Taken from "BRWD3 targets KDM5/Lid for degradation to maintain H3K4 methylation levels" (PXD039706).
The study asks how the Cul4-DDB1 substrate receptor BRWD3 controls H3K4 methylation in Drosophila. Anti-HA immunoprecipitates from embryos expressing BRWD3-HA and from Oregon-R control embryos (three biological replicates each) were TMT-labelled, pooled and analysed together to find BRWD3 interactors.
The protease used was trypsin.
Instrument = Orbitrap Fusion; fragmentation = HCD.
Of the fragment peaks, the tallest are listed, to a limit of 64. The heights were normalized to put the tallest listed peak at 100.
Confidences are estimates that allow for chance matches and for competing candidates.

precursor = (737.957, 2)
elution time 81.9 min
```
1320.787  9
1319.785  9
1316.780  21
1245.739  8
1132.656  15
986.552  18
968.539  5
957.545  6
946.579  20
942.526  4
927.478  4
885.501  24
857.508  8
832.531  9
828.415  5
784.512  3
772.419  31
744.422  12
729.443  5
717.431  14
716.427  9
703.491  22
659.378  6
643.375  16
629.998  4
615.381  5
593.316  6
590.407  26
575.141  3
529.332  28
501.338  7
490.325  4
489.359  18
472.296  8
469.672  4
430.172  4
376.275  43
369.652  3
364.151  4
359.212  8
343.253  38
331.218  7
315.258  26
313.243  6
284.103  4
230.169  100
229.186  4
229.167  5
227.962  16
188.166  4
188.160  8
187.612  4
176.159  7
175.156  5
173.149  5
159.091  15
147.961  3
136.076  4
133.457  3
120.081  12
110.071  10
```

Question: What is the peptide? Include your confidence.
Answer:
  (+229.16)-LWNELTIK(+229.16) [high, 99%]

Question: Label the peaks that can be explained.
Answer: y1 376.275 | y2 489.359 | y3 590.407 | y4 703.491 | y5 832.531 | y6 946.579 | y7 1132.656 | b1 343.253 | b2 529.332 | b3 643.375 | b4 772.419 | b5 885.501 | b6 986.552 | b6-18 968.539 | a1 315.258 | a2 501.338 | a3 615.381 | a4 744.422 | a5 857.508 | precursor-17(2+) 729.443 | internal WNE 430.172 | W immonium 159.091 | whole tag 230.169

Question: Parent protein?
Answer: 26S proteasome non-ATPase regulatory subunit 13 (Rpn9, Q7KMP8), residues 38 to 45.

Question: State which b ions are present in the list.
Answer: b1, b2, b3, b4, b5 and b6.